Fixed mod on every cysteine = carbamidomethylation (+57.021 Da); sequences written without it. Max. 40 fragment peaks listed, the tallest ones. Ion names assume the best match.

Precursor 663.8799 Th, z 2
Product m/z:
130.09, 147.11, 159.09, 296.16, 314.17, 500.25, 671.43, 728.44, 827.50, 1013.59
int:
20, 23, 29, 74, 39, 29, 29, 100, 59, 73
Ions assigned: 130.09 [y1-NH3], 147.11 [y1], 159.09 [W immonium], 296.16 [b3-H2O], 314.17 [b3], 500.25 [b4], 671.43 [y6], 728.44 [y7], 827.50 [y8], 1013.59 [y9]
What it could be:
#1 (+42.01)-ASIWVGPRGTIK [probable, 90%]
Mods: acetylation on the N-terminus
Monoisotopic mass: 1325.7456 Da
Precursor mass error: -0.2 ppm
Explained intensity: 100%
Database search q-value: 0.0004
Organism: Mus musculus
Order not fixed by the main ion series: A1-I3, P7-I11

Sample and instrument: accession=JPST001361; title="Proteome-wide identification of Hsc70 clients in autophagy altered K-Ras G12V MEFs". The sample analysed here came from Mus musculus. Sample details: strain: mouse embryonic fibroblasts, K-Ras G12V; material: cells; extract: Hsc70 co-immunoprecipitation. The digesting enzyme was trypsin. Analysis was carried out on Q Exactive.